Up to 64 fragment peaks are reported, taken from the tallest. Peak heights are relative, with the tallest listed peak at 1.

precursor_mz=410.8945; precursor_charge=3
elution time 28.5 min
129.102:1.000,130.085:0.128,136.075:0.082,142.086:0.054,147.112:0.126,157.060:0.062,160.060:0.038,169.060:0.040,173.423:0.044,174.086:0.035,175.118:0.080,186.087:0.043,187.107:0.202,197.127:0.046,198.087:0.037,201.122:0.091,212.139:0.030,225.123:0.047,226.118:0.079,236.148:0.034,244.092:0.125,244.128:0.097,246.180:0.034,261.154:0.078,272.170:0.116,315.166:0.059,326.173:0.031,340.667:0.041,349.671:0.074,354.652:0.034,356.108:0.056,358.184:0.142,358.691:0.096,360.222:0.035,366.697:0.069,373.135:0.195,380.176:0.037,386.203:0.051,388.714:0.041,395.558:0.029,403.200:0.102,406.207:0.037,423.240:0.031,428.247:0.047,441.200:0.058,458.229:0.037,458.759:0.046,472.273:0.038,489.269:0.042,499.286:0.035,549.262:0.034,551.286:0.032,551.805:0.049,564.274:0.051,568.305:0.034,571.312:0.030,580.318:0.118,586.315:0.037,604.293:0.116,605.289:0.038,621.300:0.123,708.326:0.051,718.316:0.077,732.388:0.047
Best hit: AGK[Carboxymethyl]ALKDEVNK (leaning, 75%)
Fragment annotation:
- y1, 147.112
- y2, 261.154
- y3, 360.222
- y4, 489.269
- y5, 604.293
- y6, 732.388
- y6 2+, 366.697
- y7 2+, 423.240
- y8 2+, 458.759
- y9 2+, 551.805
- y10 2+, 580.318
- b3, 315.166
- b4, 386.203
- b5, 499.286
- y1-H2O, 129.102
- y1-NH3, 130.085
- y2-NH3, 244.128
- y6-NH3 2+, 358.184
- y10-H2O 2+, 571.312
- GK[Carboxymethyl]AL internal, 428.247

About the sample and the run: Sample conditions: material: cell lysate; treatment: vehicle (DMSO); time: 4 h. The digest was prepared with trypsin. Spectra were acquired on Orbitrap Fusion.